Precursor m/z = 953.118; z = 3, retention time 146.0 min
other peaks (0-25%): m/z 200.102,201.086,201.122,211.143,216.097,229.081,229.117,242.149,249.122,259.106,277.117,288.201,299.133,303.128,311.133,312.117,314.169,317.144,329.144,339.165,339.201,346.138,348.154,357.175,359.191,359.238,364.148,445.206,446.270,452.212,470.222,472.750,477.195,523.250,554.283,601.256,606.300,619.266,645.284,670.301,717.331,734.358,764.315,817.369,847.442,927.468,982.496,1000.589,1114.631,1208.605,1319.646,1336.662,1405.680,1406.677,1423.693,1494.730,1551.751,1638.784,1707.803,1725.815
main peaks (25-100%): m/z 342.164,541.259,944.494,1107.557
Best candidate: (+42.01)-ADLQAEFESVSSGASQTYPIQC(+57.02)SALR (prob. 99%)
Modified residues: acetylation on the N-terminus and carbamidomethylation on C22
Formula: C121H189N33O45S
Share of listed intensity explained: 95%
Bonds covered: 21 of 25
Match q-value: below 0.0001
From protein: Eukaryotic translation initiation factor 5A (eif5a2, A0A671YVD4)
Taxon: Sparus aurata
Precursor neutral mass: 2856.332 Da
Order taken from the database: A1-D2, E8-V10, L25-R26
Fragment assignments: 200.10: int QA, 201.09: a2, 201.12: int DL-CO, 211.14: int PI, 216.10: int SQ, 229.08: b2, 229.12: int DL, 242.15: int LQ, 249.12: int EF-CO, 259.11: int EF-H2O, 277.12: int EF, 288.20: y2, 299.13: int SQT-H2O, 303.13: int SSGA, 311.13: int QAE-H2O, 314.17: a3, 317.14: int SQT, 329.14: int QAE, 339.20: int PIQ, 342.16: b3, 346.14: int FES-H2O, 348.15: int AEF, 357.18: int DLQ, 359.24: y3, 364.15: int FES, 446.27: y4, 452.21: b4-H2O, 470.22: b4, 472.75: y8 2+, 477.20: int AEFE, 523.25: b5-H2O, 541.26: b5, 554.28: y9 2+, 606.30: y5, 670.30: b6, 717.33: y6-NH3, 734.36: y6, 817.37: b7, 847.44: y7, 927.47: y8-NH3, 944.49: y8, 1107.56: y9, 1208.61: y10, 1319.65: y11-NH3, 1336.66: y11, 1405.68: y12-H2O, 1406.68: y12-NH3, 1423.69: y12, 1494.73: y13, 1551.75: y14, 1638.78: y15, 1707.80: y16-H2O, 1725.82: y16

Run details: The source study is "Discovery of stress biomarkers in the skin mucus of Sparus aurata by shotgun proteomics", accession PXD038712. The sample was prepared from Sparus aurata. Digested with trypsin. These spectra were measured on Q Exactive.